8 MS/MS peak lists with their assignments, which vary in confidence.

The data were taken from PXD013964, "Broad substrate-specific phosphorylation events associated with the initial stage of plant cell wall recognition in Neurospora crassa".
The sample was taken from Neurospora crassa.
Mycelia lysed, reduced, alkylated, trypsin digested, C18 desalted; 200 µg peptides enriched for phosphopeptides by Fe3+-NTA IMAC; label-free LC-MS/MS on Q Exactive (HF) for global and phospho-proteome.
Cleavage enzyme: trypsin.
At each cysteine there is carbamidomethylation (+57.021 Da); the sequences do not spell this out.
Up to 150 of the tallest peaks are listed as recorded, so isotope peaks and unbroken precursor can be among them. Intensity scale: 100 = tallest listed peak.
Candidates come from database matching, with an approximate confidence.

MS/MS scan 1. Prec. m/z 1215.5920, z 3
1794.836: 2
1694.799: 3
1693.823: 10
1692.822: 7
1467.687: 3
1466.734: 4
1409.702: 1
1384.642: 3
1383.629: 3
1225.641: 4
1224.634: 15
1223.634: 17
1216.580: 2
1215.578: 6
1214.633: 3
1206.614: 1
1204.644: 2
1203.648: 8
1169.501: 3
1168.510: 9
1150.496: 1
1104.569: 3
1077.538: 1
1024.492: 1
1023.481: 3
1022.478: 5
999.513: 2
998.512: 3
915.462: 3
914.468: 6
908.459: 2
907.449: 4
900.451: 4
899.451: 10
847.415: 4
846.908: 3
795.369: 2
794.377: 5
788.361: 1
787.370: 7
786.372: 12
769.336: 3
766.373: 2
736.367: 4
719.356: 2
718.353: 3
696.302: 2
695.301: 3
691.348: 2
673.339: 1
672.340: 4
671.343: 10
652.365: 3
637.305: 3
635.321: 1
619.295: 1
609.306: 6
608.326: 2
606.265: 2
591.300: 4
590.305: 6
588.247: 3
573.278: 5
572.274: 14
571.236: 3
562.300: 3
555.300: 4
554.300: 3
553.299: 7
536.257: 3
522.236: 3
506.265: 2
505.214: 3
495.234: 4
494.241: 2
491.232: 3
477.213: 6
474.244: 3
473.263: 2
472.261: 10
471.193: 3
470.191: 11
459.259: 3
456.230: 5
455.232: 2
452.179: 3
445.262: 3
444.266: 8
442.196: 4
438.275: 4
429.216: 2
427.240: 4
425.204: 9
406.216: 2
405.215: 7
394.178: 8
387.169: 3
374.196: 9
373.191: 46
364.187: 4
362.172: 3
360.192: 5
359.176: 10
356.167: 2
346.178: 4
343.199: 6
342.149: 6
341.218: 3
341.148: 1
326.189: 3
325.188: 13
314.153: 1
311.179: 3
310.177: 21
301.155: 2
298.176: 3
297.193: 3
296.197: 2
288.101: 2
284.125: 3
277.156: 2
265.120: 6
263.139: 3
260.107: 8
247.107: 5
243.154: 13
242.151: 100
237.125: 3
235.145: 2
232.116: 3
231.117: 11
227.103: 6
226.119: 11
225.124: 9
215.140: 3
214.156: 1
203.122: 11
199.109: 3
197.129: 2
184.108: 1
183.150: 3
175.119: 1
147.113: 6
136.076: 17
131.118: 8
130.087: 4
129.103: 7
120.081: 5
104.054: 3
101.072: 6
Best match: unassigned
Measured neutral mass: 3643.754 Da

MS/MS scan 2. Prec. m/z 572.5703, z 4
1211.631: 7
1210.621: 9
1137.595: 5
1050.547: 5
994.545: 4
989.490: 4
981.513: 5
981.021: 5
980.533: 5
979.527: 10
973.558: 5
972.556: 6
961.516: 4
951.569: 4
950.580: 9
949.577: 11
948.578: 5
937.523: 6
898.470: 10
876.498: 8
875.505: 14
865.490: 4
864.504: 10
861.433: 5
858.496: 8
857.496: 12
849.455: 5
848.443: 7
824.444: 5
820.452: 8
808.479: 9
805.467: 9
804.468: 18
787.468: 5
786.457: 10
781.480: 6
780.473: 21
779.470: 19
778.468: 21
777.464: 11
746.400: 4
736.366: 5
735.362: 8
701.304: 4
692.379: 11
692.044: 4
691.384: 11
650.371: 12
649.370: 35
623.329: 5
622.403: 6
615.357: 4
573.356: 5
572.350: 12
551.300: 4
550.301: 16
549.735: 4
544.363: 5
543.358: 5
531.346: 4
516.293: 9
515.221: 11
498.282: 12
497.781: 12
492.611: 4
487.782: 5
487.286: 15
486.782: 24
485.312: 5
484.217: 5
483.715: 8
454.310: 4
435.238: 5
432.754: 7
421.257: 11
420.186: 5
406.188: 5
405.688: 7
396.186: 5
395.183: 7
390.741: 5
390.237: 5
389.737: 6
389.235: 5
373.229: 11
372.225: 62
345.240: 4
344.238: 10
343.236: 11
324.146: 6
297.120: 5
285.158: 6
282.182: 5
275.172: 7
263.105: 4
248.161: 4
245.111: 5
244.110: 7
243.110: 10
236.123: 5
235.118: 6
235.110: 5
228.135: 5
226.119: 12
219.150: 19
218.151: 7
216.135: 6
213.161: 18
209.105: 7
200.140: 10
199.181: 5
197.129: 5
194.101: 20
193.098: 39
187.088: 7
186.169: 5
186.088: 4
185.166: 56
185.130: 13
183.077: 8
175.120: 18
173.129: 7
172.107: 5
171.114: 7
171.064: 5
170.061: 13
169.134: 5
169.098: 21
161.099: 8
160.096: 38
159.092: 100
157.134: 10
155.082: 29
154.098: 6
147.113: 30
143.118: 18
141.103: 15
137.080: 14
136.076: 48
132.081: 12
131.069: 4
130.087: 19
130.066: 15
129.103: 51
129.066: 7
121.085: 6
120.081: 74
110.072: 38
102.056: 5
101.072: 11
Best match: no confident match
Measured neutral mass: 2286.252 Da

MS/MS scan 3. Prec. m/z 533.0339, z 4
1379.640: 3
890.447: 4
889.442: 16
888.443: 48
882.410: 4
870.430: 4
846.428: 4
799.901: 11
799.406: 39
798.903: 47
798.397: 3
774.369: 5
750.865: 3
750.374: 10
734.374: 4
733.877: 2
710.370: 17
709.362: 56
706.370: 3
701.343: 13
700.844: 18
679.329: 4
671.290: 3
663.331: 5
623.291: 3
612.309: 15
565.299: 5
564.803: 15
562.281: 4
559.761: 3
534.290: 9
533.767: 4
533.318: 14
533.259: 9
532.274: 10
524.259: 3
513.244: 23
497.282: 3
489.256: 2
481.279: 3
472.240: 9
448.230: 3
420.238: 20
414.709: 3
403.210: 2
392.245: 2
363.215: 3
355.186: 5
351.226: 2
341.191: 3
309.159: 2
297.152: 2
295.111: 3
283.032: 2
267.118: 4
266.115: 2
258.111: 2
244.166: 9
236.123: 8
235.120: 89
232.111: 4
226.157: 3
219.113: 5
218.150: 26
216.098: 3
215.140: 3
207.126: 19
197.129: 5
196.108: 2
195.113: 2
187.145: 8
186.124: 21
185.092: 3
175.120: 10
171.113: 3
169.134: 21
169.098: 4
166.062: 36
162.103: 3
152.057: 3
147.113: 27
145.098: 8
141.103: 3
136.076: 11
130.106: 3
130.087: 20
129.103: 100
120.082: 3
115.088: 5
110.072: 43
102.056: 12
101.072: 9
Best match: IGKPHPVSGRPDPGATSQEAK
Estimated probability: 0.99
Mods: none; Monoisotopic mass: 2128.1025 Da; Precursor mass error: +1.9 ppm; Intensity explained: 48%; Cleavages seen: 10 of 20; Measured neutral mass: 2128.106 Da
Peak identities:
| m/z | ion |
|---|---|
| 101.072 | Imm-Q |
| 102.056 | Imm-E |
| 110.072 | Imm-H |
| 129.103 | y1-18 |
| 130.087 | y1-17 |
| 130.106 | y1-18 isotope |
| 141.103 | b3-18^2 |
| 147.113 | y1 |
| 171.113 | b2 |
| 218.150 | y2 |
| 363.215 | KPH internal |
| 420.238 | GKPH internal |
| 497.282 | PVSGR internal |
| 562.281 | y5 |
| 663.331 | y6 |
| 700.844 | y14^2 |
| 701.343 | y14^2 isotope |
| 734.374 | y7 |
| 750.374 | y15^2 |
| 774.369 | y8-17 |
| 798.903 | y16^2 |
| 799.406 | y16^2 isotope |
| 799.901 | y16^2 2nd isotope |
| 870.430 | y9-18 |
| 888.443 | y9 |
| 889.442 | y9 isotope |
| 890.447 | y9 2nd isotope |

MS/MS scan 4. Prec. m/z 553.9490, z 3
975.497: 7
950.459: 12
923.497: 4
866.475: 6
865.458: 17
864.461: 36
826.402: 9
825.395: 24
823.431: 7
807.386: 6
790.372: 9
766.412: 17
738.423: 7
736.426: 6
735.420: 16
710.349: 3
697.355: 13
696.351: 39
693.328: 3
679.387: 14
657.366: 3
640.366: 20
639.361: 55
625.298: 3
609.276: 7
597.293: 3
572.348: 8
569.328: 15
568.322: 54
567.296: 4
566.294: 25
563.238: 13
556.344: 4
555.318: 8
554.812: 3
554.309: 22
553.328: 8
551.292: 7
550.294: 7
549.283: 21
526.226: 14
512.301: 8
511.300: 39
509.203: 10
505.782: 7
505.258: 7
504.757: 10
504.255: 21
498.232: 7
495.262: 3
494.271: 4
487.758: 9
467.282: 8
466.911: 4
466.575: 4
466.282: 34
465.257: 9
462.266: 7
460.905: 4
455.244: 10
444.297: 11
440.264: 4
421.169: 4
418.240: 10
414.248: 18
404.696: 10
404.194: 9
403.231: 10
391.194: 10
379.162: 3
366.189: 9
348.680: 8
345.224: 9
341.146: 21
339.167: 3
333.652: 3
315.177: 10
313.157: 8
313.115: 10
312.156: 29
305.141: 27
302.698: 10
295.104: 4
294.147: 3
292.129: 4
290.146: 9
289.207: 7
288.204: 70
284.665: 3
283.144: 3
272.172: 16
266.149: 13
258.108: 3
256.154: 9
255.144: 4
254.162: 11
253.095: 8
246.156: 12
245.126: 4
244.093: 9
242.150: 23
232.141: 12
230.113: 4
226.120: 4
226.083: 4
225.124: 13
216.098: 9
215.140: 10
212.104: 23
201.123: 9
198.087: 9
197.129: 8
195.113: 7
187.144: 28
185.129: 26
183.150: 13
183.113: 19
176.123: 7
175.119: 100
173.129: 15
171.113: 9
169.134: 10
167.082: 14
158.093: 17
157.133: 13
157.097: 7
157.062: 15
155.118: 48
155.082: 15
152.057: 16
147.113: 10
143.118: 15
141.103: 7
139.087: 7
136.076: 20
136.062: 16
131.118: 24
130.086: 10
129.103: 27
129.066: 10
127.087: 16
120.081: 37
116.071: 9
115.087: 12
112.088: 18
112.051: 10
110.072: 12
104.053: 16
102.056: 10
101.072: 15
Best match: unassigned
Measured neutral mass: 1658.825 Da

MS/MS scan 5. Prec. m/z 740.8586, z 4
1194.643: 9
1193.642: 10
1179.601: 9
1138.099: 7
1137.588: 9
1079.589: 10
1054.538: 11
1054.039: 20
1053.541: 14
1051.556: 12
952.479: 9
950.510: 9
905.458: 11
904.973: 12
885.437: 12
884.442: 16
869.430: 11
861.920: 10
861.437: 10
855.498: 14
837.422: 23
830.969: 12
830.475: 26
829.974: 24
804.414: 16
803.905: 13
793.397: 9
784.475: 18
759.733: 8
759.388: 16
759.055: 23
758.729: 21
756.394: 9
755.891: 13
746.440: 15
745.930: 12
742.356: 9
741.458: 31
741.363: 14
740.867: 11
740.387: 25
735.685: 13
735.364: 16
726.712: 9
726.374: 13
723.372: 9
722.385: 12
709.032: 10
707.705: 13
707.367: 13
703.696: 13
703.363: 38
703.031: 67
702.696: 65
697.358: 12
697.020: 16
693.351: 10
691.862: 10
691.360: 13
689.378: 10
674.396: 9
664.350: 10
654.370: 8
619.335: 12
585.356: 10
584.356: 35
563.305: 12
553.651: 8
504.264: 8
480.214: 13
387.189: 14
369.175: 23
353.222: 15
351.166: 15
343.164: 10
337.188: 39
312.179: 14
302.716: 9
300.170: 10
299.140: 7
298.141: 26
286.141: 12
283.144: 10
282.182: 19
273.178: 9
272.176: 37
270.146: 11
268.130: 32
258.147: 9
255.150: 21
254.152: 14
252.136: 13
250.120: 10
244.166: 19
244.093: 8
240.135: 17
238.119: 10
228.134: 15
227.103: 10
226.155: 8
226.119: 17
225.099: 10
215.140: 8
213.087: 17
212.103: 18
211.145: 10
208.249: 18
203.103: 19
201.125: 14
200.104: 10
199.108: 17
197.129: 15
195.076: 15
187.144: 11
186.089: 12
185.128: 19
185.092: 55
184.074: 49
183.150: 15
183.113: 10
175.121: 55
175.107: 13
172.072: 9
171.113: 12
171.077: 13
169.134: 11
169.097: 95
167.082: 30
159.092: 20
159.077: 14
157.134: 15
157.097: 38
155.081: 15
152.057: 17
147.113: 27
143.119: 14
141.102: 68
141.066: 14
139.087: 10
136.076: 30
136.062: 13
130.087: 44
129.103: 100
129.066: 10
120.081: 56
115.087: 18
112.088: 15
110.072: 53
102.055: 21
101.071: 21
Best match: no reliable match
Measured neutral mass: 2959.405 Da

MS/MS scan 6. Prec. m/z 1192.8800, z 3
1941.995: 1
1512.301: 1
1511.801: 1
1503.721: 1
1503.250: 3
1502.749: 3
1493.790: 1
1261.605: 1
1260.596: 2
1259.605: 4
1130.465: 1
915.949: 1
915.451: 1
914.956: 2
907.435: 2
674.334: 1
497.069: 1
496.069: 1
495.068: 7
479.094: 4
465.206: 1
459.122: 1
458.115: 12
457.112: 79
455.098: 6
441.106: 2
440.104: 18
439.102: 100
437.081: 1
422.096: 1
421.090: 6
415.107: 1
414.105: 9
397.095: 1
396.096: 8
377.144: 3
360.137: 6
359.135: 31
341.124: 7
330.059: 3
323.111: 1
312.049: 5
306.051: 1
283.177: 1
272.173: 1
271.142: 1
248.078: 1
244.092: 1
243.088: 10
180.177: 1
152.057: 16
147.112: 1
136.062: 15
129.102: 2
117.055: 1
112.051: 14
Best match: no confident match
Measured neutral mass: 3575.618 Da

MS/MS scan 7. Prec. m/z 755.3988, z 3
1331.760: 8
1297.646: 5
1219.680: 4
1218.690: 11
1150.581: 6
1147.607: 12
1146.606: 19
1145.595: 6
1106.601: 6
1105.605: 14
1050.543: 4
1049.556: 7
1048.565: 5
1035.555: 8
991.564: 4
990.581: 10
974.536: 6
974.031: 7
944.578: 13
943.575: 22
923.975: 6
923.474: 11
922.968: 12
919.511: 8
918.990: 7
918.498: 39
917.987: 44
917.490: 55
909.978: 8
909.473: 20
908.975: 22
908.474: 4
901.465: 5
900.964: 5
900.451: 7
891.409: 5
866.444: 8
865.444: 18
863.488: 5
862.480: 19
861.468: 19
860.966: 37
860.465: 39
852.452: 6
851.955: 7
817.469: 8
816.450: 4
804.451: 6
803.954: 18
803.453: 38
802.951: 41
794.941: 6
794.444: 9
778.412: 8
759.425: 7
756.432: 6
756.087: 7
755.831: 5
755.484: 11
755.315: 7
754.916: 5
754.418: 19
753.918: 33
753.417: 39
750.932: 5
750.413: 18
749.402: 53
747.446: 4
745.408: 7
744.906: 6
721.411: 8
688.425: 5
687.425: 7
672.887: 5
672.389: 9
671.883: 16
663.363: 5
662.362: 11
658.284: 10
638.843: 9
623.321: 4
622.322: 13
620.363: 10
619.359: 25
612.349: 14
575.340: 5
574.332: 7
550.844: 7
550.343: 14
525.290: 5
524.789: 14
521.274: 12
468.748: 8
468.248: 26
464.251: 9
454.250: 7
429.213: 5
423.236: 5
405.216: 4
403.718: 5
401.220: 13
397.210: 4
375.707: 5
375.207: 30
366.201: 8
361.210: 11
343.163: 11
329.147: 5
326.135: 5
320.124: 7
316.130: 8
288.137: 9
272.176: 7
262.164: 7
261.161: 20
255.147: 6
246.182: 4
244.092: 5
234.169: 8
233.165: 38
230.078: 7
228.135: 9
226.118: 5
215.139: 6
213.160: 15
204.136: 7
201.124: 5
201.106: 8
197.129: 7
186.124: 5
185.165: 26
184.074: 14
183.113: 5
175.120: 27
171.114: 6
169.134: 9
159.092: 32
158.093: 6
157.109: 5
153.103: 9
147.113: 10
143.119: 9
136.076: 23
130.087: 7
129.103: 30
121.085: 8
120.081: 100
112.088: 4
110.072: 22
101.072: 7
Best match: no peptide assigned
Measured neutral mass: 2263.175 Da

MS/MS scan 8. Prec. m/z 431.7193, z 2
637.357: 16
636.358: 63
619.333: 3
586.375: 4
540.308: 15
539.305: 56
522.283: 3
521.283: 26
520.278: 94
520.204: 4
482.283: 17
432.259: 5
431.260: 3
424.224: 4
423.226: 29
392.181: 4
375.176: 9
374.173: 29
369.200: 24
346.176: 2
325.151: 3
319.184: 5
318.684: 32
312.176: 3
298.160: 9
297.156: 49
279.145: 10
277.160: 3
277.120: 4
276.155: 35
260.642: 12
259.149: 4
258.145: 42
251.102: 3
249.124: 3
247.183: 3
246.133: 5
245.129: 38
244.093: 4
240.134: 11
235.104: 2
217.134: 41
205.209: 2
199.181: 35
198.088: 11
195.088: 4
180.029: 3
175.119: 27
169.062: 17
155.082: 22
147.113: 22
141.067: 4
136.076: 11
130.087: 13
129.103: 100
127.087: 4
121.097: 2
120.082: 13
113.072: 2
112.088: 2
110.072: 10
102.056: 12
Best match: EGGVPFEK
Estimated probability: 0.85
Mods: none; Monoisotopic mass: 861.4232 Da; Precursor mass error: +0.9 ppm; Intensity explained: 45%; Cleavages seen: 5 of 7; Measured neutral mass: 861.424 Da
Peak identities:
| m/z | ion |
|---|---|
| 102.056 | a1 |
| 120.082 | Imm-F |
| 129.103 | y1-18 |
| 130.087 | y1-17 |
| 147.113 | y1 |
| 169.062 | b2-18 |
| 244.093 | b3 |
| 258.145 | y2-18 |
| 259.149 | y2-18 isotope |
| 260.642 | y4^2 |
| 276.155 | y2 |
| 277.160 | y2 isotope |
| 325.151 | b4-18 |
| 374.173 | PFE internal |
| 375.176 | PFE internal isotope |
| 423.226 | y3 |
| 520.278 | y4 |
| 521.283 | y4 isotope |
| 522.283 | y4 2nd isotope |